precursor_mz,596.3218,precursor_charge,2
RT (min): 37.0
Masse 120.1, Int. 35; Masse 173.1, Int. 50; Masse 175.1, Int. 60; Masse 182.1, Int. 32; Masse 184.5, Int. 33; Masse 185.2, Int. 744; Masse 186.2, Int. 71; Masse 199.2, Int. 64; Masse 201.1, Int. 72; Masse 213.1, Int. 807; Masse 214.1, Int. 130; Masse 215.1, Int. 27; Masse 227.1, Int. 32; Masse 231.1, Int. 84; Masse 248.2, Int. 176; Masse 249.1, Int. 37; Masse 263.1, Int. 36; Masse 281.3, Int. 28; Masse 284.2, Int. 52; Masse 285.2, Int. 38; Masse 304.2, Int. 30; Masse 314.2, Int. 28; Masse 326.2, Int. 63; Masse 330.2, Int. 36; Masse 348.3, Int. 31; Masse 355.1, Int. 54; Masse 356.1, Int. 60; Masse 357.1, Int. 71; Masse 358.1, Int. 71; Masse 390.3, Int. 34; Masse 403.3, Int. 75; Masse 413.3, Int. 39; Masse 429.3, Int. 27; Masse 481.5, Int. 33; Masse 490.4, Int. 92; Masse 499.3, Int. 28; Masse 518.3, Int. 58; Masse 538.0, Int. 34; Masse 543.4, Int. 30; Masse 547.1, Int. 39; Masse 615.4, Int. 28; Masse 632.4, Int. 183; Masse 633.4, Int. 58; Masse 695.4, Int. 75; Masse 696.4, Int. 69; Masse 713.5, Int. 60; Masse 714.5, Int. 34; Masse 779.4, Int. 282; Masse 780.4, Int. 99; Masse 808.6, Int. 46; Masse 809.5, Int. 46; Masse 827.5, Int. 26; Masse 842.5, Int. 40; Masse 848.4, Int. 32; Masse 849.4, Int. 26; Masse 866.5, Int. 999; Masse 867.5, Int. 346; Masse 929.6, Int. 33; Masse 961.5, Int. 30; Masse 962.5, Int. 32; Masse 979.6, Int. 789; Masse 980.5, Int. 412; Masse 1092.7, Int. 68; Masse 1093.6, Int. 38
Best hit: VLISFNDVER, probability 0.99
PTMs: none
Monoisotopic mass: 1190.6295 Da
Explained intensity: 74%
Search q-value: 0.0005
Protein match: RNA polymerase, sigma 28 subunit, Sig B/F/G subfamily (Ccel_0400, B8I5W8)
Species: Ruminiclostridium cellulolyticum
Neutral mass: 1190.629 Da
Order not fixed by the main ion series: none
What each peak is: 120.1 = immonium F, 175.1 = y1, 185.2 = a2, 213.1 = b2, 304.2 = y2, 326.2 = b3, 390.3 = y6 2+, 403.3 = y3, 413.3 = b4, 490.4 = y8 2+, 518.3 = y4, 615.4 = y5-NH3, 632.4 = y5, 633.4 = y5 isotope, 779.4 = y6, 780.4 = y6 isotope, 848.4 = y7-H2O, 866.5 = y7, 867.5 = y7 isotope, 961.5 = y8-H2O, 962.5 = y8-NH3, 979.6 = y8, 980.5 = y8 isotope, 1092.7 = y9, 1093.6 = y9 isotope

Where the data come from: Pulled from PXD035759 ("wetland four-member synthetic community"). Recorded for this sample: organism: Ruminiclostridium cellulolyticum + Desulfovibrio vulgaris + Methanospirillum hungatei + Methanosaeta concilii; strain: H10 + Hildenborough + JF-1 + GP6; material: cells (quad-culture cell pellet); medium: modified VM medium with 10 g/L cellulose. The digest was prepared with trypsin. MS2 spectra: HCD, acquired on LTQ Orbitrap Elite. Low-resolution MS/MS; allow 0.5 m/z on fragment masses.